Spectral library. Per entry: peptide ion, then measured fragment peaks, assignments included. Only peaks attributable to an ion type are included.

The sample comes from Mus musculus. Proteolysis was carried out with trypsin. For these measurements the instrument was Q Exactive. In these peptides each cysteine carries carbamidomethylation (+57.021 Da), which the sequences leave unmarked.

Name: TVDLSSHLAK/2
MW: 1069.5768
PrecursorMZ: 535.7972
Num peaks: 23
84.082 8 imm. K-NH3
86.097 8 imm. L/I
88.040 3 imm. D
110.072 6 imm. H
129.103 8 y1-H2O
130.087 4 y1-NH3
147.113 7 y1
173.129 100 a2
200.140 1 y2-H2O
201.124 21 b2
218.150 6 y2
251.151 1 HL internal
312.130 2 SSH internal
316.151 11 b3
338.182 1 SHL internal
425.214 3 LSSH internal
468.293 1 y4
485.273 1 y9(2+)
555.322 3 y5
625.330 1 y6-NH3
642.359 7 y6
755.442 6 y7
870.469 24 y8
Match probability: 0.99